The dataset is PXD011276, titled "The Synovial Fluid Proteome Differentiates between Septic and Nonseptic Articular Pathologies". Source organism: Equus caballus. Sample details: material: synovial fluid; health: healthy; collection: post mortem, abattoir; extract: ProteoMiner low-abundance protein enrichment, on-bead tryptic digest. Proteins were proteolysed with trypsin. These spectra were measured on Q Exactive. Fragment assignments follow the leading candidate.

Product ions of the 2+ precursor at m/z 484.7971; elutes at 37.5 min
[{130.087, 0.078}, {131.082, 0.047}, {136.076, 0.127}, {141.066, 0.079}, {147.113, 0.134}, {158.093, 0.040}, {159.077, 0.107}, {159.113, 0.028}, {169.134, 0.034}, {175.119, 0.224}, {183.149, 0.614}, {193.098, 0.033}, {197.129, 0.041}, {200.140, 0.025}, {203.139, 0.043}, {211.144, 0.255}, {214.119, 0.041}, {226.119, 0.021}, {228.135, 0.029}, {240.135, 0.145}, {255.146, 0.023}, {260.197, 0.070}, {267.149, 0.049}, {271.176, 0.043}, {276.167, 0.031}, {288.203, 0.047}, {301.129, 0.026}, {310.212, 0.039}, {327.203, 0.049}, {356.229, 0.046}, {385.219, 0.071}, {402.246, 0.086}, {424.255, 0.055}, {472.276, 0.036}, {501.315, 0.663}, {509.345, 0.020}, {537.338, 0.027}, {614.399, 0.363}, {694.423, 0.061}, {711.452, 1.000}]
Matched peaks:
a2: 131.08
b2-H2O: 141.07
y1-NH3: 158.09
b2: 159.08
int. VP-CO: 169.13
y1: 175.12
int. PI-CO: 183.15
int. VP: 197.13
int. NL-CO: 200.14
int. PI: 211.14
int. VN: 214.12
int. NL: 228.14
b3-H2O: 240.14
y2-NH3: 271.18
y2: 288.20
int. VPI: 310.21
int. IVN: 327.20
y6++: 356.23
y3-NH3: 385.22
y3: 402.25
int. PIVN: 424.26
y4: 501.32
int. PIVNL: 537.34
y5: 614.40
y6-NH3: 694.42
y6: 711.45
Leading candidate: ASVPIVNLR
Confidence: 99%
Formula: C43H77N13O12
Monoisotopic mass: 967.5815 Da
Explained intensity: 85%
Bonds covered: 7 of 8
Protein: Collagen alpha-1(XVIII) chain (COL18A1, F6XNR9)
Protein positions: 1636-1644
Organism: Equus caballus
Precursor neutral mass: 967.580 Da